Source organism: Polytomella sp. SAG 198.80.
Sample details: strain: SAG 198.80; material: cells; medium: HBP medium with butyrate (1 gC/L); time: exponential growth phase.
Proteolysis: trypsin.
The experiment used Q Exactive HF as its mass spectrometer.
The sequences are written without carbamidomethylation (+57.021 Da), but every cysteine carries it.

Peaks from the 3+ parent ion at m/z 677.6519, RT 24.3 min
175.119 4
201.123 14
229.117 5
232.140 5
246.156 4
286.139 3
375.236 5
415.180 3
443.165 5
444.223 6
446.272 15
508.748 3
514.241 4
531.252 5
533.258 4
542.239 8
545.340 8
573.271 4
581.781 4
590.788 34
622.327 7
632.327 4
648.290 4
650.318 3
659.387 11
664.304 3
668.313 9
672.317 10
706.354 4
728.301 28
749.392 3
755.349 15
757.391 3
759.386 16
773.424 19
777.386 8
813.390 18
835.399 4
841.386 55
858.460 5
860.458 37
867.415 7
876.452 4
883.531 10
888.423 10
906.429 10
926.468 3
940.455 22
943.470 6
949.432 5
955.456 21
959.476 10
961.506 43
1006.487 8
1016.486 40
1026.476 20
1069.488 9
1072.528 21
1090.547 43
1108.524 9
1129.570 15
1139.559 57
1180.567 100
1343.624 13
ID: DLGSSDLYPQSLSHSPN(+0.98)GR, probability 0.95
Formula: C85H131N25O33
Monoisotopic mass: 2029.9341 Da
Precursor mass error: -0.1 ppm
Backbone bonds with an ion: 11 of 18
Protein: Beta'-coat protein (PPAR00522_LOCUS19012, A0A7S0VFA5)
Protein positions: 348-366
Measured neutral mass: 2029.934 Da
Order taken from the database: D1-L2, S4-L7, P9-Q10, S11-L12, P16-N17
Ions assigned:
175.119 4 y1
201.123 14 a2
229.117 5 b2
232.140 5 y2
246.156 4 ?
286.139 3 b3
375.236 5 ?
415.180 3 ?
443.165 5 ?
444.223 6 y4
446.272 15 ?
508.748 3 ?
514.241 4 ?
531.252 5 y5
533.258 4 y10-H2O 2+
542.239 8 ?
545.340 8 ?
573.271 4 ?
581.781 4 y11-H2O 2+
590.788 34 y11 2+
622.327 7 ?
632.327 4 ?
648.290 4 ?
650.318 3 ?
659.387 11 ?
664.304 3 ?
668.313 9 y6
672.317 10 y12 2+
706.354 4 ?
728.301 28 ?
749.392 3 ?
755.349 15 y7
757.391 3 ?
759.386 16 ?
773.424 19 ?
777.386 8 ?
813.390 18 ?
835.399 4 ?
841.386 55 ?
858.460 5 ?
860.458 37 ?
867.415 7 ?
876.452 4 ?
883.531 10 ?
888.423 10 ?
906.429 10 ?
926.468 3 ?
940.455 22 ?
943.470 6 ?
949.432 5 ?
955.456 21 y9
959.476 10 ?
961.506 43 ?
1006.487 8 ?
1016.486 40 ?
1026.476 20 ?
1069.488 9 ?
1072.528 21 ?
1090.547 43 ?
1108.524 9 ?
1129.570 15 ?
1139.559 57 ?
1180.567 100 y11
1343.624 13 y12